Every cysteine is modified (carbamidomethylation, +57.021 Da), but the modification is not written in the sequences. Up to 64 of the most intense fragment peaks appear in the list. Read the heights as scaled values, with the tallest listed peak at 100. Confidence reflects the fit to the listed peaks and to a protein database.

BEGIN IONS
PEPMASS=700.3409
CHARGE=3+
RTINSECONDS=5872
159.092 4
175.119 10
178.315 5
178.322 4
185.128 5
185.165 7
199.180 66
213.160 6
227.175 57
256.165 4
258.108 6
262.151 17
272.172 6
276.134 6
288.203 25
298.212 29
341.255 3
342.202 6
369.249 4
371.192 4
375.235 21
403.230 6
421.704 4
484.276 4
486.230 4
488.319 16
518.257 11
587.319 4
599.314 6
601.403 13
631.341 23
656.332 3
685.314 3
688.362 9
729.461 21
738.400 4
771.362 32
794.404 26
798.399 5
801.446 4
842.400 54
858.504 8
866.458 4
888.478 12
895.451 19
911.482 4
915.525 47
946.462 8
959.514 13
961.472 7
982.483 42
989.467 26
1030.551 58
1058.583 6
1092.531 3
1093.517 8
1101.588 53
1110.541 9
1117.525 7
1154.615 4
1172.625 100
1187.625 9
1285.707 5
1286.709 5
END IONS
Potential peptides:
- ERAEIGDAFQSTYIDDLR 0.90
- ERAELGDAFQSTYIDDLR 0.10
The I/L forms fit the peaks equally well.
Calculated monoisotopic mass: 2097.9967 Da; Matched intensity: 33%; Backbone bonds with an ion: 14 of 17; Neutral mass: 2098.001 Da
Assignments, taking the likeliest candidate:
mz,ion
175.119,y1
288.203,y2
403.230,y3
518.257,y4
631.341,y5
794.404,y6
895.451,y7
982.483,y8
1110.541,y9
486.230,b4
599.314,b5
656.332,b6
771.362,b7
842.400,b8
421.704,b8 2+
989.467,b9
1117.525,b10
1092.531,y9-H2O
1093.517,y9-NH3
961.472,a9
371.192,int AEIG
Looks chimeric with: LLAADGEQLLLSR [z=2] - b2 227.175, y2 262.151, b3 298.212, b4 369.249, y3 375.235, b5 484.276, y4 488.319, y5 601.403, y6 729.461, b8 798.399, y7 858.504, b9 911.482, y8 915.525, y9 1030.551, y10 1101.588, y11 1172.625, y12 1285.707

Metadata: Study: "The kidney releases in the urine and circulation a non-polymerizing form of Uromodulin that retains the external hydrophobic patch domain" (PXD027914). Experimental condition: organism: Homo sapiens; method: Orbitrap Fusion Lumos, trypsin digest, EThcD. Peptides were generated by digestion with trypsin. Fragmentation type: HCD.